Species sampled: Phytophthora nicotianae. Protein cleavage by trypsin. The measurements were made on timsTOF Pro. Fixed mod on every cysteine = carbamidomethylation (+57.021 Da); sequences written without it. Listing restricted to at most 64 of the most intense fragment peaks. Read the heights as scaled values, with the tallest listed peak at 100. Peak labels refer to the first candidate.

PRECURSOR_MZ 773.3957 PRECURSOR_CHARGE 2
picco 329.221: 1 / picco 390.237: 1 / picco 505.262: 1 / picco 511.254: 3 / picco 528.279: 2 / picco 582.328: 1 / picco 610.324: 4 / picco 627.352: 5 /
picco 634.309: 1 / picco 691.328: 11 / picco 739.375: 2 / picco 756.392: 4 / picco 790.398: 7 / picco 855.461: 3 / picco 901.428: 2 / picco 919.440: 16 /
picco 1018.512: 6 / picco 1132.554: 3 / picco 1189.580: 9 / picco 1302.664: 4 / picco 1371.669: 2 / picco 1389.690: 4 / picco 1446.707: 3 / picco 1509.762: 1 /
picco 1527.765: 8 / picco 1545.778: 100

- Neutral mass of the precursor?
  Multiplying (m/z − 1.00728) by 2 gives a neutral mass of 1544.777 Da.

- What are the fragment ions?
  390.237 is y4 | 505.262 is y5 | 634.309 is y6 | 691.328 is y7 | 790.398 is y8 | 919.440 is y9 | 1018.512 is y10 | 1132.554 is y11 | 1189.580 is y12 | 1302.664 is y13 | 1389.690 is y14 | 1446.707 is y15 | 528.279 is b6 | 627.352 is b7 | 756.392 is b8 | 855.461 is b9 | 901.428 is y9-H2O | 1371.669 is y14-H2O | 511.254 is b6-NH3 | 610.324 is b7-NH3 | 739.375 is b8-NH3 | 1545.778 is prec

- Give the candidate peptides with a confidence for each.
  VGSLGNVEVGEDGSVK, 99%

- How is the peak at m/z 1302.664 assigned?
  For m/z 1302.664, the assignment is y13: the last 13 residues (LGNVEVGEDGSVK), charge 1+.

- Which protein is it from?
  superoxide dismutase (L914_01718, W2JQN7), residues 83 to 98.

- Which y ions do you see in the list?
  y4, y5, y6, y7, y8, y9, y10, y11, y12, y13, y14 and y15.